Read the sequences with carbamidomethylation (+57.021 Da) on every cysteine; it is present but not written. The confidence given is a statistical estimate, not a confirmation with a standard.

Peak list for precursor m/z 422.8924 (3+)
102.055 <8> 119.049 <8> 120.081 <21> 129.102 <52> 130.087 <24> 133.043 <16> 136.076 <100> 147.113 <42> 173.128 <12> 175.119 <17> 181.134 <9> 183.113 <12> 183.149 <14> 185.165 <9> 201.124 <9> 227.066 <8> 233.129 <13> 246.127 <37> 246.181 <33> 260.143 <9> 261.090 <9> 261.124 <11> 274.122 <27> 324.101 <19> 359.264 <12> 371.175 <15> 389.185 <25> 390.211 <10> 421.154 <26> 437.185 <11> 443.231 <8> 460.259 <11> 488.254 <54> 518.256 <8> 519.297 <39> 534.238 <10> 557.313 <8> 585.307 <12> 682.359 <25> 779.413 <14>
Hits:
* KMEVPYCIVK, 0.99
PTMs: only the fixed ones | Elemental formula: C57H95N13O15S2 | Monoisotopic mass: 1265.6512 Da | Share of listed intensity explained: 83% | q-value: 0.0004 | Order not fixed by the main ion series: K1-M2
Matched peaks: 102.055 [Imm-E], 129.102 [y1-H2O], 130.087 [y1-NH3], 133.043 [Imm-C(cam)], 136.076 [Imm-Y], 147.113 [y1], 233.129 [int. PY-CO], 246.127 [int. CI-CO], 246.181 [y2], 260.143 [b2], 261.090 [int. ME], 261.124 [int. PY], 274.122 [int. CI], 324.101 [int. YC], 359.264 [y3], 371.175 [b3-H2O], 389.185 [b3], 390.211 [y6²⁺], 421.154 [int. PYC], 437.185 [int. YCI], 460.259 [a4], 488.254 [b4], 519.297 [y4], 534.238 [int. PYCI], 557.313 [a5], 585.307 [b5], 682.359 [y5], 779.413 [y6]

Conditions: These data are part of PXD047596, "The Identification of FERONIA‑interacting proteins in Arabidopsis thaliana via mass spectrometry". Biological source: Arabidopsis thaliana. For digestion, trypsin was used. Spectra were acquired by HCD fragmentation; the instrument was Q Exactive HF-X.